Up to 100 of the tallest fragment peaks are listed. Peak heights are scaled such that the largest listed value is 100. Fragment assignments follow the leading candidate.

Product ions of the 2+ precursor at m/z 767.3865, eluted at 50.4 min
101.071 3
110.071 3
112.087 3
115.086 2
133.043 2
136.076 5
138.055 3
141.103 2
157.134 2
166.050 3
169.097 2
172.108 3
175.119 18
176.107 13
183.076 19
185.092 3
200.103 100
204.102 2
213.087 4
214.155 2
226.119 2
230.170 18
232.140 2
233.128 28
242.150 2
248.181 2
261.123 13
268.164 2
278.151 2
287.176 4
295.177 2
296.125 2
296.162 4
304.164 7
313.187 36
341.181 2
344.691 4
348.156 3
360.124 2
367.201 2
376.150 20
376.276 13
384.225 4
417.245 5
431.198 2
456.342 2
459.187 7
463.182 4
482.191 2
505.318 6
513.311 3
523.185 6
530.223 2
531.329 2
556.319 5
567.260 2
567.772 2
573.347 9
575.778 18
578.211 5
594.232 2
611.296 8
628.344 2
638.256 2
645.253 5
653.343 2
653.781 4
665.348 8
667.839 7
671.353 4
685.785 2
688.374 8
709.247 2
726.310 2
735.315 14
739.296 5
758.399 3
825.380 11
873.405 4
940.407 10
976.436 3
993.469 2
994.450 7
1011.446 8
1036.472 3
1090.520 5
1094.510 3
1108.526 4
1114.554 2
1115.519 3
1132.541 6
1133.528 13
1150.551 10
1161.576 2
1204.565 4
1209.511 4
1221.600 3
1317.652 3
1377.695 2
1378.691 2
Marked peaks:
200.103  b2+
313.187  b3+
233.128  internal PY-CO
183.076  b2-NH3+
575.778  y9++
175.119  y1+
1133.528  y9-NH3+
261.123  internal PY
1150.551  y9+
573.347  y4+
611.296  y10++
688.374  y5+
304.164  y2+
667.839  y11++
1132.541  y9-H2O+
136.076  immonium Y
578.211  internal PYSDD
556.319  y4-NH3+
296.162  b3-NH3+
671.353  y5-NH3+
873.405  y7-NH3+
1204.565  y10-NH3+
463.182  internal PYSD
384.225  b4+
172.108  a2+
1036.472  y8-NH3+
348.156  internal PYS
112.087  immonium R-NH3
101.071  immonium Q
1317.652  y11-NH3+
141.103  internal AP-CO
242.150  internal QL
567.260  y9-NH3++
169.097  internal AP
367.201  b4-NH3+
295.177  b3-H2O+
214.155  internal QL-CO
Candidate: AQLAPYSDDLRER, 99%
PTMs: none | Precursor error: +0.1 ppm | Share of listed intensity explained: 58% | Bond coverage: 7 of 12 | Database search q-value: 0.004 | Taxon: Canis lupus

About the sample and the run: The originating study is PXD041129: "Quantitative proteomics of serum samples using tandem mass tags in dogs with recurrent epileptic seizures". Sampled organism(s): Canis lupus. Experimental condition: material: serum. Peptides were generated by digestion with trypsin. Acquisition was done on Q Exactive.